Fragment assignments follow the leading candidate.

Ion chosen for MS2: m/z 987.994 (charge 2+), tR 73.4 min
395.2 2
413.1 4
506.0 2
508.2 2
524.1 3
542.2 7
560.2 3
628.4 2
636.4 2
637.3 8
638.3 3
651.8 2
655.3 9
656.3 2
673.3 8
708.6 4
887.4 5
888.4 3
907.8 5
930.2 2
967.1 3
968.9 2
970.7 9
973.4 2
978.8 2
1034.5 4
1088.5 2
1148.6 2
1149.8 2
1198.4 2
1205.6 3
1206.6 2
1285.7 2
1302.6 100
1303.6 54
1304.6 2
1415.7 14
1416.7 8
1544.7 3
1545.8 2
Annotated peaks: y3 at 395.2, y4 at 508.2, y5 at 637.3, y7 at 887.4, y8 at 1034.5, y10 at 1205.6, y11 at 1302.6, y12 at 1415.7, y12^2 at 708.6, y13 at 1544.7, b5 at 560.2, b6 at 673.3, b10 at 1088.5, y11-17 at 1285.7, b4-18 at 413.1, b5-18 at 542.2, b6-18 at 655.3, y5 isotope at 638.3, y7 isotope at 888.4, y10 isotope at 1206.6, y11 isotope at 1303.6, y12 isotope at 1416.7, y13 isotope at 1545.8
Putative peptide: ESTLELPGNFSYELTFK, probability 99%
PTMs: none; Molecular formula: C91H135N19O30; Calculated monoisotopic mass: 1973.9622 Da; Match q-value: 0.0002; Neutral mass: 1973.973 Da

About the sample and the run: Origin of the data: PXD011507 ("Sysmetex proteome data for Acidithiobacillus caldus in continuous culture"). The sample was sourced from Acidithiobacillus caldus. Conditions of this sample: strain: DSM 8584; genome: GCF_000175575.2; setting: axenic continuous culture, 38 °C; medium: Mackintosh basal salt medium with 5 mM potassium tetrathionate, pH 2.0. Cleaved with trypsin. Acquisition: CID on LTQ Orbitrap Elite. Expect fragment mass errors of up to 0.5 m/z.